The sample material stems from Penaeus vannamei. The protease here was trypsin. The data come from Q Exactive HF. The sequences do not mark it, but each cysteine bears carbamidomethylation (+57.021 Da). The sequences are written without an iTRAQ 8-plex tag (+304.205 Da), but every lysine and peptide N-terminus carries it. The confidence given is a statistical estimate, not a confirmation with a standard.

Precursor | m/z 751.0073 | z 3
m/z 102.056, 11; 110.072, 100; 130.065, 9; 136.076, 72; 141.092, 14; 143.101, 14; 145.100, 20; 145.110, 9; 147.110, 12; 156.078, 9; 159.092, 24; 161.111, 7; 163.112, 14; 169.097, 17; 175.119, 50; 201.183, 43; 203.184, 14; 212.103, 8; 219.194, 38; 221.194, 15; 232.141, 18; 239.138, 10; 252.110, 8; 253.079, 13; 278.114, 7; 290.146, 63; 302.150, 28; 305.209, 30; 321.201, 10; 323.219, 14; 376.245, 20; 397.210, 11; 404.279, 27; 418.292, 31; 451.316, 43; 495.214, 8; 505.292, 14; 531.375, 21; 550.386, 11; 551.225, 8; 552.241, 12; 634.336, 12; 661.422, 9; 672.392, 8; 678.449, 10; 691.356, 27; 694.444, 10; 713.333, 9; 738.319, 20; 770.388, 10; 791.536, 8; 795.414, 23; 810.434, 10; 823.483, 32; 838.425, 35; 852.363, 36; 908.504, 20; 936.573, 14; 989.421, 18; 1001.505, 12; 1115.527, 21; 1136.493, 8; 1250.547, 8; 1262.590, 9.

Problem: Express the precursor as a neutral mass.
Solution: Neutral mass = 3 × (m/z − 1.00728) = 2250.000 Da.

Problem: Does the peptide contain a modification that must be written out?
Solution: No modifications to list.

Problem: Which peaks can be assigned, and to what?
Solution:
* 110.07 = Imm-H
* 136.08 = Imm-Y
* 290.15 = y2
* 175.12 = y1
* 852.36 = y6
* 838.43 = b5
* 691.36 = b4
* 159.09 = Imm-W
* 1115.53 = b7
* 738.32 = y5
* 989.42 = y7
* 505.29 = b2
* 634.34 = b3
* 552.24 = y4
* 102.06 = Imm-E
* 810.43 = a5
* 1262.59 = b8
* 252.11 = internal HN
* 495.21 = y7^2
* 1136.49 = y8
* 278.11 = internal YN

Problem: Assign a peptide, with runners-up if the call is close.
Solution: AEEGFYNFHNWFDDR
ID confidence: near certain, 99%

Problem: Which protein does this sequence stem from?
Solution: Dolichyl-diphosphooligosaccharide--protein glycosyltransferase subunit STT3A (C7M84_023176, A0A3R7QMB5), residues 68 to 82.